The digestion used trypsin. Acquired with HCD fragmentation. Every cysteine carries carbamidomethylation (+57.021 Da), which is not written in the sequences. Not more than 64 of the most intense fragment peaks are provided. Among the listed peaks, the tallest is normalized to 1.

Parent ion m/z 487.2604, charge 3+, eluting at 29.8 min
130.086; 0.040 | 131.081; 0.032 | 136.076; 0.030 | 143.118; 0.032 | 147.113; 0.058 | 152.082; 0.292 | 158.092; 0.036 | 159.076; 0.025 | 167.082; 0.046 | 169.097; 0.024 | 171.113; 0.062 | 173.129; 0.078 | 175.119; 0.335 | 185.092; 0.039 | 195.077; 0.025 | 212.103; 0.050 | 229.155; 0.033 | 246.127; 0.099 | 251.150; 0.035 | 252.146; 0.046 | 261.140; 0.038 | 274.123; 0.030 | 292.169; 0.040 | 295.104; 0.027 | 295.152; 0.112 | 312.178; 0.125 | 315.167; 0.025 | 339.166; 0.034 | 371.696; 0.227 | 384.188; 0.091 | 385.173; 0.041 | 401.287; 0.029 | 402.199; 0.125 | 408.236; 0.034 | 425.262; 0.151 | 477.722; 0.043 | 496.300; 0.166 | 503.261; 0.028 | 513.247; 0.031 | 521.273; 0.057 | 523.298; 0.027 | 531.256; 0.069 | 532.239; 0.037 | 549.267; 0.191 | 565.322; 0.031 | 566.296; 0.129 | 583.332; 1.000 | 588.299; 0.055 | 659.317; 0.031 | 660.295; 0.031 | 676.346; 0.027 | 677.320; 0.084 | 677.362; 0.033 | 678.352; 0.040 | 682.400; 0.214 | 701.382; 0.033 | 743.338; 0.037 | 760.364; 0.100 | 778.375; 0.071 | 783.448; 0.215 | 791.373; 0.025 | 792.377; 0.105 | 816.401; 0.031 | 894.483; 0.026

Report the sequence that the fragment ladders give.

A precursor at m/z 487.2604 with charge 3+ means a neutral mass of 1458.759 Da.

From a start of water plus a proton (19.018), the y ions read from the C-terminal end:
y1 175.119: +156.101 = R
y2 312.178: +137.059 = H
y3 425.262: +113.084 = L/I
y4 496.300: +71.038 = A
y5 583.332: +87.032 = S
y6 682.400: +99.068 = V
y7 783.448: +101.048 = T
Remainder from the last y ion to MH+: 676.32 = a stretch that the mass alone does not identify

b ions, from the N-terminus, starting at a proton (1.007):
b 171.113: +170.106 = a gap consistent with A + V, or G + L/I
b 315.167: +144.054 = a gap consistent with G + S
b 402.199: +87.032 = S
b 549.267: +147.068 = F
b 677.320: +128.053 = Q
b 778.375: +101.055 = T

From these steps alone: <gap 170.106><gap 144.054>SFQTVSALHR. L stands for leucine or isoleucine, which have the same mass.

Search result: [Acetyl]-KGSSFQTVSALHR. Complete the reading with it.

[Acetyl]-K accounts for the 170.106 gap (calc. 170.106).
GS accounts for the 144.054 gap (calc. 144.053).
Peptide mass: 1458.758 Da (calculated).

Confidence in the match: firm
Peak identities:
583.332,y5+
175.119,y1+
783.448,y7+
682.400,y6+
549.267,b5+
496.300,y4+
425.262,y3+
312.178,y2+
402.199,b4+
295.152,y2-NH3+
760.364,b7-H2O+
384.188,b4-H2O+
677.320,b6+
778.375,b7+
531.256,b5-H2O+
171.113,b1+
521.273,y9-NH3++
385.173,b4-NH3+
292.169,y5++
532.239,b5-NH3+
158.092,y1-NH3+
251.150,int. LH
339.166,b6++
408.236,y3-NH3+
143.118,a1+
131.081,int. SA-CO
660.295,b6-NH3+
659.317,b6-H2O+
565.322,y5-H2O+
894.483,y8-NH3+
315.167,b3+
159.076,int. SA